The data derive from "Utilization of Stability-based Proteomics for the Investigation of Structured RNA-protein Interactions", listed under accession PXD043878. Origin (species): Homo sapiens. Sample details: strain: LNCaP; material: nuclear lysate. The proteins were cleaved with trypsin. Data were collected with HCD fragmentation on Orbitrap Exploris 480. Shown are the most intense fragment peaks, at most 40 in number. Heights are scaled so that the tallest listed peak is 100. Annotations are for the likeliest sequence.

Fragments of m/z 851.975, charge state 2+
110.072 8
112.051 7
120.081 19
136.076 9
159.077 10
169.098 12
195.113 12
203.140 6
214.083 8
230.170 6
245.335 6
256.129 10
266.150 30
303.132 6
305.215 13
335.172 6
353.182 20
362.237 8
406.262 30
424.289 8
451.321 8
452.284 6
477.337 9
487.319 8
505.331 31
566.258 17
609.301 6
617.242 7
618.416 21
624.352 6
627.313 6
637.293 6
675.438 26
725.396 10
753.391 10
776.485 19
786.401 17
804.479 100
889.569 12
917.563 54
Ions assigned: 203.140 [y2 +AL] | 786.401 [y9] | 406.262 [b1 +(tmtpro)-T] | 505.331 [b2 +V] | 618.416 [b3 +I] | 675.438 [b4 +G] | 804.479 [b5 +E] | 917.563 [b6 +L] | 487.319 [b2-H2O] | 477.337 [a2] | 776.485 [a5] | 889.569 [a6] | 159.077 [int(AS)] | 169.098 [int(PA)] | 195.113 [int(PP)] | 256.129 [int(PAS)] | 266.150 [int(PPA)] | 303.132 [int(ASSG)] | 353.182 [int(PPAS)] | 305.215 [whole tag]
Plausible peptides:
1. (tmtpro)-TVIGELPPASSGSAL, probability 99%
Molecular formula: C69[13C]7H128N16[15N]2O25
Calculated monoisotopic mass: 1701.9474 Da
Intensity explained: 73%
From protein: Cullin-associated NEDD8-dissociated protein 1 (CAND1, Q86VP6)
Location: 112-126
Organism: Homo sapiens
Observed mass: 1701.935 Da
Stretches of unproven order: P7-S13, A14-L15